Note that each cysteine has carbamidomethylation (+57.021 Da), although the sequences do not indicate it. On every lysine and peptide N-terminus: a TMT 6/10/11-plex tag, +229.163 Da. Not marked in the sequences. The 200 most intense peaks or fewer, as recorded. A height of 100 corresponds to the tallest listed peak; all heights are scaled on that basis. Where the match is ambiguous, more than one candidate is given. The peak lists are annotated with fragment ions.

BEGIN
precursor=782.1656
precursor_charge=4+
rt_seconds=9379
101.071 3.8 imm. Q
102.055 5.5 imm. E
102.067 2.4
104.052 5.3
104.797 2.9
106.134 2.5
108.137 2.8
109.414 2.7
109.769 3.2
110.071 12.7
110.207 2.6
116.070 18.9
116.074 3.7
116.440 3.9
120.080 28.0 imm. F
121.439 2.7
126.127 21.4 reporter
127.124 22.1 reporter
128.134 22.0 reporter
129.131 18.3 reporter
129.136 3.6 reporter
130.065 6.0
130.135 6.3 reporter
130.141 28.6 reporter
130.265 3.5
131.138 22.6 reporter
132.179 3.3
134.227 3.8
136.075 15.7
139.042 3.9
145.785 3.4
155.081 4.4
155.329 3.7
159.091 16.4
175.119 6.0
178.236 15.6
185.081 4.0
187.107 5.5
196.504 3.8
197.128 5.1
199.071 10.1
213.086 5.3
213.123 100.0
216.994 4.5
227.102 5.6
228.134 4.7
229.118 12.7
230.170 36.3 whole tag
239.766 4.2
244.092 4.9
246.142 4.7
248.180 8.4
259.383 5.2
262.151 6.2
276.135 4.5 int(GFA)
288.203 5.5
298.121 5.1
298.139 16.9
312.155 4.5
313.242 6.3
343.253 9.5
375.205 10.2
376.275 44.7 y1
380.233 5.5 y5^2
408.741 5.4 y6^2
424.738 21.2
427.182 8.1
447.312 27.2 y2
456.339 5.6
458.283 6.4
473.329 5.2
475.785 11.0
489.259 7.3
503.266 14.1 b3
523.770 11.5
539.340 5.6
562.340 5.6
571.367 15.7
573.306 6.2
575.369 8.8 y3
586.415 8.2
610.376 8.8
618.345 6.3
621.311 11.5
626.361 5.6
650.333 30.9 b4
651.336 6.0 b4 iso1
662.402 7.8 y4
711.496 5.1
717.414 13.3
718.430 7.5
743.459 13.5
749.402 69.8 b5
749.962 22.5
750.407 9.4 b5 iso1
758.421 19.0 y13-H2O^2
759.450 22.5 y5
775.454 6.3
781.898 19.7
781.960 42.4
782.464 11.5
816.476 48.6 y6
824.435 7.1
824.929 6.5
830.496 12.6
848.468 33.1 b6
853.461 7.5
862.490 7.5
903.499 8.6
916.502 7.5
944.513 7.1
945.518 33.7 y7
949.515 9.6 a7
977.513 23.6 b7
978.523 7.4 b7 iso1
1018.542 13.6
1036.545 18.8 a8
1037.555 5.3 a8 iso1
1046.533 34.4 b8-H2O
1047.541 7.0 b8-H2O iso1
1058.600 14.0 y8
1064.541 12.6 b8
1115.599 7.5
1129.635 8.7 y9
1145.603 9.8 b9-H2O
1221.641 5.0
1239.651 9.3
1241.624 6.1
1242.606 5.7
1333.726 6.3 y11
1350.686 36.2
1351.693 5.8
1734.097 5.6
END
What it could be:
* SADFVVESVGSEVGSLGFAIEGPSQAK (99%)
Modifications: only the fixed ones
Error: -0.0 ppm
Bond coverage: 16 of 26
Protein match: Calponin-homology (CH) domain-containing protein (FLNB, A0ABI7YC43)
Order not fixed by the main ion series: S1-D3, V9-L16, G17-F18

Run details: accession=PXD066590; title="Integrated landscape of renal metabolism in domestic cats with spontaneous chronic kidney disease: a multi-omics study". Source species: Felis catus. Experimental condition: material: kidney cortex. Protein digestion was performed with trypsin. MS/MS acquired on Orbitrap Fusion Lumos.